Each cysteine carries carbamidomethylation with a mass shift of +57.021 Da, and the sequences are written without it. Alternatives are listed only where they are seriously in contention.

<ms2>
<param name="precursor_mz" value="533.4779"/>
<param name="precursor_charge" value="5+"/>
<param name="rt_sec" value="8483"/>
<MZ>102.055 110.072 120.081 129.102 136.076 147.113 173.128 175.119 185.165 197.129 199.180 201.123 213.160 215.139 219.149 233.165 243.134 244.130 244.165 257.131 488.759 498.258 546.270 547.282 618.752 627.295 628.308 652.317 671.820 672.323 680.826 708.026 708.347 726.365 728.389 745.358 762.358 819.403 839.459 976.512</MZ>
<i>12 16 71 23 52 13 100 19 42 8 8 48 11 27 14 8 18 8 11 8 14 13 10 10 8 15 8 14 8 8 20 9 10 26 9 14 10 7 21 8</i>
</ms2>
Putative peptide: SLVIELDKELYGPDN[+0.9840]HLVEWHR (firm, 99%)
Mass error: +5.2 ppm
Intensity explained: 71%
Measured neutral mass: 2662.353 Da
Stretches of unproven order: S1-L2, V3-E5, L6-L10, P13-D14, W20-H21
Peaks accounted for:
y1 175.119
y3 498.258
y4 627.295
y5 726.365
y6 839.459
y7 976.512
y7++ 488.759
y8++ 546.270
y10++ 652.317
y11++ 680.826
y12++ 762.358
y17+++ 708.026
b2 201.123
y5-H2O 708.347
y11-H2O++ 671.820
y11-NH3++ 672.323
a2 173.128
internal LV-CO 185.165
internal LV 213.160
internal IE-CO 215.139
internal IE 243.134
internal DK 244.130
immonium E 102.055
immonium H 110.072
immonium Y 136.076

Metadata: Sample species: Homo sapiens. The sample: material: prostate tissue, FFPE radical prostatectomy; extract: whole cell protein extract, FASP digest; method: super-SILAC spike-in, SAX fractionation, Q Exactive. The digesting enzyme was trypsin. Which fragmentation method? HCD.